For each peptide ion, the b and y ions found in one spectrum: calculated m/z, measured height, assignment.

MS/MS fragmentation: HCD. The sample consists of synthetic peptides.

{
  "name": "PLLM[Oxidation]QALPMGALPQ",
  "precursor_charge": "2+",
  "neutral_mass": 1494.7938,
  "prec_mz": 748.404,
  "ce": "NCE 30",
  "data": [[244.129, 100.0, "y2"], [147.076, 33.1, "y1"], [211.144, 20.5, "b2"], [783.443, 19.6, "b7"], [324.228, 12.6, "b3"], [670.359, 11.8, "b6"], [1139.595, 7.7, "b11"], [357.213, 7.6, "y3"], [1252.679, 4.5, "b12"], [599.322, 3.9, "b5"]]
}

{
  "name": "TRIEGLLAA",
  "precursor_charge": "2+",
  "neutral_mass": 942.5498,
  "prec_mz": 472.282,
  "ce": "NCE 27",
  "data": [[783.472, 100.0, "b7"], [670.388, 70.7, "b6"], [161.092, 41.4, "y2"], [854.509, 11.7, "b8"], [392.240, 7.8, "b7^2"], [335.698, 6.0, "b6^2"], [557.304, 4.8, "b5"], [500.283, 4.3, "b4"], [274.176, 3.3, "y3"], [427.758, 2.8, "b8^2"], [258.156, 0.8, "b2"], [279.156, 0.2, "b5^2"], [444.282, 0.2, "y5"], [387.260, 0.1, "y4"]]
}

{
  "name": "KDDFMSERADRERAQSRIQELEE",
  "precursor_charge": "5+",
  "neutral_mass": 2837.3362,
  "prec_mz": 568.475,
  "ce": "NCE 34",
  "data": [[148.060, 100.0, "y1"], [601.804, 37.2, "y10^2"], [817.059, 6.5, "b20^3"], [359.156, 4.9, "b3"], [244.129, 4.3, "b2"], [548.620, 3.4, "y13^3"], [778.380, 3.1, "y19^3"], [277.103, 3.0, "y2"], [760.372, 2.7, "y6"], [731.359, 2.5, "b18^3"], [774.045, 2.2, "b19^3"], [506.225, 2.0, "b4"]]
}

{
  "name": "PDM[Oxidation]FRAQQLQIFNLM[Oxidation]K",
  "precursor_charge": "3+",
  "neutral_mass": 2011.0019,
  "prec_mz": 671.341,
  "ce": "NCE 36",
  "data": [[147.113, 100.0, "y1"], [495.727, 96.6, "b8^2"], [616.298, 81.2, "b10^2"], [294.148, 64.0, "y2"], [431.697, 60.5, "b7^2"], [213.087, 59.5, "b2"], [862.388, 52.8, "b7"], [521.275, 49.2, "y4"], [552.269, 25.8, "b9^2"], [781.428, 21.8, "y6"], [668.344, 21.3, "y5"], [990.446, 18.3, "b8"], [407.232, 16.2, "y3"], [261.141, 15.3, "y4^2"]]
}

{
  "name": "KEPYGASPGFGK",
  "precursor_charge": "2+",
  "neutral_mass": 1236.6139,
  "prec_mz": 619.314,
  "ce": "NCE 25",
  "data": [[980.484, 100.0, "y10"], [490.745, 72.1, "y10^2"], [720.367, 16.0, "y8"], [505.277, 15.9, "y5"], [258.145, 13.6, "b2"], [1109.526, 13.4, "y11"], [592.309, 10.7, "y6"], [883.431, 8.7, "y9"], [555.267, 6.3, "y11^2"], [204.134, 6.0, "y2"], [1091.516, 4.1, "b11"], [733.352, 4.0, "b7"], [1034.494, 4.0, "b10"], [518.261, 3.7, "b4"], [663.346, 3.3, "y7"], [442.219, 2.9, "y9^2"], [646.320, 2.6, "b6"], [147.113, 2.1, "y1"], [546.261, 1.0, "b11^2"], [351.203, 0.8, "y3"], [575.282, 0.7, "b5"], [408.224, 0.7, "y4"], [355.198, 0.7, "b3"]]
}

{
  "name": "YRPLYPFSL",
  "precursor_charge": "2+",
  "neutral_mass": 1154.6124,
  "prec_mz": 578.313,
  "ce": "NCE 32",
  "data": [[693.372, 100.0, "b5"], [219.134, 37.6, "y2"], [937.493, 35.7, "b7"], [132.102, 15.5, "y1"], [530.309, 15.4, "b4"], [463.255, 14.5, "y4"], [395.716, 14.2, "b6^2"], [320.172, 11.7, "b2"], [1024.525, 8.7, "b8"], [347.190, 4.4, "b5^2"], [626.318, 2.4, "y5"], [469.250, 2.1, "b7^2"], [366.202, 2.0, "y3"], [417.224, 1.9, "b3"], [790.425, 1.6, "b6"], [512.766, 1.6, "b8^2"], [836.455, 1.1, "y7"]]
}

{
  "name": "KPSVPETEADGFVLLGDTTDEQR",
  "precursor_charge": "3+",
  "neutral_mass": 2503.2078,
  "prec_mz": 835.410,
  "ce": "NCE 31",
  "data": [[921.391, 100.0, "y8"], [1034.475, 33.3, "y9"], [412.255, 23.5, "b4"], [749.342, 23.2, "y6"], [864.369, 21.0, "y7"], [1258.595, 18.4, "b12"], [175.119, 15.6, "y1"], [1147.559, 15.1, "y10"], [432.220, 12.5, "y3"], [1357.663, 11.2, "b13"], [629.801, 10.9, "b12^2"], [1111.527, 9.4, "b11"], [547.247, 9.3, "y4"], [303.178, 8.8, "y2"], [679.335, 8.1, "b13^2"], [648.295, 8.0, "y5"], [556.267, 7.4, "b11^2"], [1246.627, 5.5, "y11"], [735.877, 3.8, "b14^2"], [517.741, 3.6, "y9^2"], [868.441, 3.5, "b8"], [226.155, 2.6, "b2"]]
}

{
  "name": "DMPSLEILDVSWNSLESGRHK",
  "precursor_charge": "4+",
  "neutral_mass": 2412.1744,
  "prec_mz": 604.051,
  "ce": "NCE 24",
  "data": [[723.043, 100.0, "y19^3"], [757.871, 70.4, "y13^2"], [650.823, 54.4, "y11^2"], [700.357, 28.4, "y12^2"], [814.413, 24.7, "y14^2"], [607.307, 22.5, "y10^2"], [786.370, 22.5, "b7"], [247.075, 18.7, "b2"], [673.286, 13.8, "b6"], [514.268, 10.9, "y9^2"], [870.955, 10.6, "y15^2"], [543.278, 7.8, "y14^3"], [1014.481, 3.8, "b9"], [1035.534, 2.8, "y18^2"], [147.113, 1.8, "y1"]]
}

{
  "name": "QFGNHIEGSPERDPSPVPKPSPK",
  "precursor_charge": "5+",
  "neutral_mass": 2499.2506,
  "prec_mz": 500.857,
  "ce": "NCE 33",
  "data": [[653.398, 100.0, "y6"], [428.250, 52.6, "y4"], [327.203, 27.1, "y6^2"], [244.166, 26.8, "y2"], [556.345, 8.5, "y5"], [147.113, 8.1, "y1"], [849.519, 6.2, "y8"], [425.263, 5.6, "y8^2"], [331.198, 5.5, "y3"], [551.253, 5.4, "b15^3"], [765.917, 4.9, "y14^2"], [826.377, 4.9, "b15^2"], [826.384, 4.9, "b7"], [601.979, 4.8, "y17^3"], [517.306, 4.2, "y10^2"], [510.947, 3.8, "y14^3"], [837.944, 3.4, "y16^2"], [584.258, 2.3, "b5"], [214.629, 2.0, "y4^2"], [186.120, 1.9, "y5^3"], [558.965, 1.9, "y16^3"], [333.156, 1.4, "b3"], [276.134, 1.3, "b2"], [447.199, 1.2, "b4"]]
}

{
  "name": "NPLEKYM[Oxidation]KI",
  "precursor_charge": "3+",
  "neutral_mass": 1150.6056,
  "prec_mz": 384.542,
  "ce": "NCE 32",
  "data": [[132.102, 100.0, "y1"], [260.197, 62.5, "y2"], [698.391, 58.0, "y5"], [570.296, 52.0, "y4"], [414.220, 45.8, "y6^2"], [407.232, 26.5, "y3"], [827.433, 23.6, "y6"], [349.699, 18.8, "y5^2"], [285.651, 12.9, "y4^2"]]
}

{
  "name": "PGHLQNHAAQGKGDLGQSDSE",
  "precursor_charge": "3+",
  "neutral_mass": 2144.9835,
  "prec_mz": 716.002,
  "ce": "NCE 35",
  "data": [[235.092, 100.0, "y2"], [148.060, 69.4, "y1"], [392.696, 61.0, "b7^2"], [292.140, 59.6, "b3"], [428.215, 40.6, "b8^2"], [855.422, 29.4, "b8"], [855.427, 29.4, "b17^2"], [784.385, 29.1, "b7"], [405.224, 28.8, "b4"], [647.326, 28.8, "b6"], [706.345, 23.4, "b14^2"], [463.733, 22.9, "b9^2"], [926.459, 20.4, "b9"], [533.283, 18.1, "b5"], [527.763, 15.3, "b10^2"], [1054.518, 14.2, "b10"], [556.273, 9.7, "b11^2"], [791.398, 9.4, "b16^2"], [620.321, 8.4, "b12^2"], [155.081, 7.6, "b2"], [648.831, 7.5, "b13^2"], [762.887, 7.5, "b15^2"], [1111.539, 6.6, "b11"], [350.119, 6.1, "y3"], [956.456, 5.7, "b19^2"], [437.151, 5.2, "y4"], [1092.480, 4.9, "y11"], [1291.576, 3.8, "y13"], [750.340, 3.2, "y15^2"], [898.943, 2.6, "b18^2"], [1220.539, 2.0, "y12"], [1239.634, 1.9, "b12"], [681.810, 1.8, "y14^2"], [1362.613, 1.6, "y14"], [871.390, 1.6, "y17^2"], [927.932, 1.3, "y18^2"], [267.145, 1.2, "b5^2"], [996.462, 1.2, "y19^2"]]
}

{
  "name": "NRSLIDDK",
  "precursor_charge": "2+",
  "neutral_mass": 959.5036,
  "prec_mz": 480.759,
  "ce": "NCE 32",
  "data": [[699.378, 100.0, "b6"], [262.140, 82.3, "y2"], [814.405, 39.8, "b7"], [147.113, 39.4, "y1"], [584.352, 20.8, "b5"], [471.267, 17.9, "b4"], [377.167, 13.2, "y3"]]
}